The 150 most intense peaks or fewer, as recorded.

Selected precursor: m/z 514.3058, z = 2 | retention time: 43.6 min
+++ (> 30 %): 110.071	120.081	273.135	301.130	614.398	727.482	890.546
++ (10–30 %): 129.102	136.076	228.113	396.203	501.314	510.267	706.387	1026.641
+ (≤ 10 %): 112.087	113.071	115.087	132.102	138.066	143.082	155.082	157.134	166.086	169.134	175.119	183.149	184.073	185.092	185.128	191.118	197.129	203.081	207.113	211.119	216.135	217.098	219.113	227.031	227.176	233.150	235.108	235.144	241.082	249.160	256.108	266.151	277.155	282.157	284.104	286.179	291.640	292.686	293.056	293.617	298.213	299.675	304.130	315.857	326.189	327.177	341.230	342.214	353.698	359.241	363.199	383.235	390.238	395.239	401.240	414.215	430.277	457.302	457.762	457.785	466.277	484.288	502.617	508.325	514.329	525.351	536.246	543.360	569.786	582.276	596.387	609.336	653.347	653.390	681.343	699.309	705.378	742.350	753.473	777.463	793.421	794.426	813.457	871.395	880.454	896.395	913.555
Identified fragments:
132.10	y(1)
359.24	y(3)
430.28	y(4)
501.31	y(5)
614.40	y(6)
727.48	y(7)
890.55	y(8)
301.13	b(2)
414.22	b(3)
299.68	b(5)++
185.13	y(2)-H2O
341.23	y(3)-H2O
342.21	y(3)-NH3
484.29	y(5)-NH3
396.20	b(3)-H2O
273.14	a(2)
115.09	int(AA-CO)
143.08	int(AA)
227.18	int(II)
249.16	int(YI-CO)
277.16	int(YI)
298.21	int(IIA)
390.24	int(YII)
110.07	immonium H
112.09	immonium R-NH3
136.08	immonium Y
Peptide call: HYIIAARAL (near certain)
Elemental formula: C48H78N14O11; Cleavages seen: 7 of 8; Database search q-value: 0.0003; Protein's organism: Homo sapiens; Observed mass: 1026.597 Da; Residues the ladder does not order: R7-A8

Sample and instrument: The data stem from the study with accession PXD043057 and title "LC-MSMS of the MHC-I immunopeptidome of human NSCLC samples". This one is from Homo sapiens. Experimental condition: material: lung tumor tissue; clinical group: non-small cell lung carcinoma; extract: MHC class I immunoprecipitation (W6/32), eluted peptides. The peptides went into the measurement without being digested by a protease. Which instrument? orbitrap.